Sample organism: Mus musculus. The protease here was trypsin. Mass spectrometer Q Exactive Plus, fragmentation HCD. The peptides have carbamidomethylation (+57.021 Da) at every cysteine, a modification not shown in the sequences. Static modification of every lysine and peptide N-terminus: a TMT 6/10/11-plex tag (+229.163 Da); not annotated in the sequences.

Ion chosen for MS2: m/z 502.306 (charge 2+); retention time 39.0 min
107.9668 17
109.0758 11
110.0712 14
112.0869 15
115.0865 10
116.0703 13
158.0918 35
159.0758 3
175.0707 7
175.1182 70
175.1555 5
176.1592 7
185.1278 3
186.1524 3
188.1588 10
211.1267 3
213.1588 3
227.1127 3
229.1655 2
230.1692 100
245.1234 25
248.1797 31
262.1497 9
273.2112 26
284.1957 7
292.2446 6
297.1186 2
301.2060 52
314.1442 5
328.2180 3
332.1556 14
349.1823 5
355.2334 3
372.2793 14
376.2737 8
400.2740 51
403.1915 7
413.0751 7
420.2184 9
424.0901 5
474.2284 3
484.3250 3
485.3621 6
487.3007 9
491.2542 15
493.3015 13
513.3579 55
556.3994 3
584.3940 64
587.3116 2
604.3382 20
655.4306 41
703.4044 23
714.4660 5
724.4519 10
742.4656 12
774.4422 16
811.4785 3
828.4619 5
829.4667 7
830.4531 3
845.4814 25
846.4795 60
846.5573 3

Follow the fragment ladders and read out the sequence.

Precursor m/z = 502.306, charge = 2+, neutral mass = 1002.597 Da.

y series read C-terminus first; origin at water plus a proton (19.018):
y1 175.1182: +156.1004 = R
y2 262.1497: +87.0315 = S
y3 349.1823: +87.0326 = S
y4 420.2184: +71.0361 = A
y5 491.2542: +71.0358 = A
y6 604.3382: +113.0840 = L/I
y7 703.4044: +99.0662 = V
Taking the last y ion from MH+ leaves 300.20 = A with the terminal +229.16

b ladder as read from the N-terminus, with a proton (1.007) as the base:
b1 301.2060: +300.1987 = A with the terminal +229.16
b2 400.2740: +99.0680 = V
b3 513.3579: +113.0839 = L/I
b4 584.3940: +71.0361 = A
b5 655.4306: +71.0366 = A
b6 742.4656: +87.0350 = S
From the final b ion to the whole peptide (MH+ minus water): 243.13 = maybe R + S; order not shown

The spectrum matches AVLAASSR, whose calculated mass is 1002.602 Da. These steps cannot tell L from I.

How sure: confident, 99%
What each peak is: 230.1692: intact tag | 175.1182: y1 | 584.3940: b4 | 513.3579: b3 | 301.2060: b1 | 400.2740: b2 | 655.4306: b5 | 158.0918: y1-NH3 | 273.2112: a1 | 245.1234: y2-NH3 | 703.4044: y7 | 604.3382: y6 | 112.0869: immonium R-NH3 | 491.2542: y5 | 372.2793: a2 | 332.1556: y3-NH3 | 493.3015: parent-H2O²⁺ | 742.4656: b6 | 724.4519: b6-H2O | 420.2184: y4 | 262.1497: y2 | 403.1915: y4-NH3 | 175.0707: internal-SS | 284.1957: internal-VLA | 485.3621: a3 | 714.4660: a6 | 349.1823: y3 | 213.1588: internal-VL | 355.2334: internal-VLAA | 474.2284: y5-NH3 | 811.4785: b7-H2O | 185.1278: internal-LA | 556.3994: a4 | 159.0758: internal-AS | 587.3116: y6-NH3